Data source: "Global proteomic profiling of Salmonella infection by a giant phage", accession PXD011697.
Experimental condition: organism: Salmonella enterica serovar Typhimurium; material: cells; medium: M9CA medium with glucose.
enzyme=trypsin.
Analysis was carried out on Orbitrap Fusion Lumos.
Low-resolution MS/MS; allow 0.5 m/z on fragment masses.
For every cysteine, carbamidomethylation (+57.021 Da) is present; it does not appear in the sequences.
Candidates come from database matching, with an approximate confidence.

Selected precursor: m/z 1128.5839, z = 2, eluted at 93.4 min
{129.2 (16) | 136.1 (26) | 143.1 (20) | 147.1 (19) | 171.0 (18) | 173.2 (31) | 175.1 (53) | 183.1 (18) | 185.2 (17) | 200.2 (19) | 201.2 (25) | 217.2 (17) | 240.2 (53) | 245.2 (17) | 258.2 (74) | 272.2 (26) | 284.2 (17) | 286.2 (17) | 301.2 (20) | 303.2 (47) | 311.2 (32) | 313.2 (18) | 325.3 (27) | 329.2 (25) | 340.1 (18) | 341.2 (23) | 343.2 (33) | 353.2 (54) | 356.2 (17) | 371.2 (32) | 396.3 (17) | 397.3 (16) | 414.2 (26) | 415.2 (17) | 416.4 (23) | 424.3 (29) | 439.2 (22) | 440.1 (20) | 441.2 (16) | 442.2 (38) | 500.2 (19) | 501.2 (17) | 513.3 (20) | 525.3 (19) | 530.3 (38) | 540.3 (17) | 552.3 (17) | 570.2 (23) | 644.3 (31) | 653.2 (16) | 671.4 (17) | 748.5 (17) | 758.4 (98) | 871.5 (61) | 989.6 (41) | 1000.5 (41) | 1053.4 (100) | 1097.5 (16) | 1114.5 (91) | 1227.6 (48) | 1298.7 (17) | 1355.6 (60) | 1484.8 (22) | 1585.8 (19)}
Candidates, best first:
  GISIAQTTEGALNEINNNLQR	0.99
Modified residues: none
Mass error: +1.2 ppm
Share of listed intensity explained: 60%
Bonds covered: 19 of 20
Specificity: one end was not made by the enzyme
Order not shown by the fragments: G1-I2
Assignments: 143.1: a2; 171.0: b2; 175.1: y1; 240.2: b3-H2O; 258.2: b3; 286.2: y2-NH3; 303.2: y2; 343.2: a4; 353.2: b4-H2O; 371.2: b4; 414.2: a5; 416.4: y3; 424.3: b5-H2O; 442.2: b5; 513.3: y4-NH3; 530.3: y4; 552.3: b6-H2O; 570.2: b6; 644.3: y5; 653.2: b7-H2O; 671.4: b7; 758.4: y6; 871.5: y7; 1000.5: y8; 1097.5: y9-NH3; 1114.5: y9; 1227.6: y10; 1298.7: y11; 1355.6: y12; 1484.8: y13; 1585.8: y14